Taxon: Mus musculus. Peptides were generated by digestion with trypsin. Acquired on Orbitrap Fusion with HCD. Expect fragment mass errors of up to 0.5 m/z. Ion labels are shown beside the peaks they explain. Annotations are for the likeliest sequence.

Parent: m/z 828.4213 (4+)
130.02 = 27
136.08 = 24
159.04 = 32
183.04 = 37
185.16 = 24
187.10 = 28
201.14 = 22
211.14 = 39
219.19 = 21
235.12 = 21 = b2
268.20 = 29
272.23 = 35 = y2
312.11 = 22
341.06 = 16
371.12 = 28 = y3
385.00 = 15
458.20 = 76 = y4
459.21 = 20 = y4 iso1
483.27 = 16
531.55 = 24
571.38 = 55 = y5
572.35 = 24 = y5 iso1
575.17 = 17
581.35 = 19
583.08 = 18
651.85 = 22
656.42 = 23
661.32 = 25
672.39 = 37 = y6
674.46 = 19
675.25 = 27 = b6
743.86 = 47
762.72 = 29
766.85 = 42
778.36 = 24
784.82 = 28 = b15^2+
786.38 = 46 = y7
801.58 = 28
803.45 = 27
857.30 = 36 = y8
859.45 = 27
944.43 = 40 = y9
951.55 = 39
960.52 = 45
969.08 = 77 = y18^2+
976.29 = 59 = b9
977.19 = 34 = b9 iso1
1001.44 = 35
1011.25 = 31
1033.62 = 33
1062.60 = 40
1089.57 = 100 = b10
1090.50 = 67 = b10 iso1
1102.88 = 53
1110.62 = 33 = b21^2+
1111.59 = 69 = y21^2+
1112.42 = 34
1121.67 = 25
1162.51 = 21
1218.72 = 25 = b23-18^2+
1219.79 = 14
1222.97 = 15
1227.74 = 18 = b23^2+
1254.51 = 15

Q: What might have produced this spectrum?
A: SFFVGHGPFLPSTPPVHTEANFSANTLSVPR - high, 99%